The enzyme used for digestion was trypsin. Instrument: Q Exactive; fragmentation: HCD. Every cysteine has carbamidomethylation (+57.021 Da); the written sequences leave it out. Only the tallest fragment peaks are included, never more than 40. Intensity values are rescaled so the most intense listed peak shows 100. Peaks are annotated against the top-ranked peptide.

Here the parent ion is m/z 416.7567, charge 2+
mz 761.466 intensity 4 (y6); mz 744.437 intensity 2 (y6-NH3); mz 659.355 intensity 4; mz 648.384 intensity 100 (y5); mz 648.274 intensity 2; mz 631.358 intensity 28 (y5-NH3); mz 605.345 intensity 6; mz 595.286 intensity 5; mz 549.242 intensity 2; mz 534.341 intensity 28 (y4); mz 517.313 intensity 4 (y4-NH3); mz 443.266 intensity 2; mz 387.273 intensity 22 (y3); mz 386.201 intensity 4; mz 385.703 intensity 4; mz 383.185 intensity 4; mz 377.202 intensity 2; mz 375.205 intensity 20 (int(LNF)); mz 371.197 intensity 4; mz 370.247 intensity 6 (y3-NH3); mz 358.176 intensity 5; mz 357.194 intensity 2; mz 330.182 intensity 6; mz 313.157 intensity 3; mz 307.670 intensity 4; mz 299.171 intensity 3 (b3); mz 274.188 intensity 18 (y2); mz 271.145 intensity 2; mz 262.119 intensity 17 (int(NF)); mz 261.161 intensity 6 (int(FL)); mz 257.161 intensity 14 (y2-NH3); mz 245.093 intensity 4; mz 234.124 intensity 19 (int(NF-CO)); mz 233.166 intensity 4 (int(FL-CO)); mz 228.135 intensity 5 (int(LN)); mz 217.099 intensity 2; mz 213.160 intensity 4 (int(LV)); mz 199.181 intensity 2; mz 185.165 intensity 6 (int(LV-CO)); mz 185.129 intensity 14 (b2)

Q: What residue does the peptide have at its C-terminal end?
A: Arginine, i.e. R.

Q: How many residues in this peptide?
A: Peptide length = 7 residues.

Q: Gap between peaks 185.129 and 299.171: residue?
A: Peak-to-peak difference 114.042; matches asparagine (N), residue mass 114.043.

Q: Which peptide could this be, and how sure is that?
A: ALNFLVR
Posterior probability: 99%

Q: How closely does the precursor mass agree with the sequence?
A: The error is +2.6 ppm relative to the theoretical m/z of 416.7556.

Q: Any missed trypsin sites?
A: None present.

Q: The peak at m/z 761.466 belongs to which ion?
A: Ion y6 is the peak at m/z 761.466: the last 6 residues (LNFLVR), charge 1+.

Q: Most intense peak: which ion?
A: m/z 648.384 is due to y5, that is, the last 5 residues (NFLVR), charge 1+.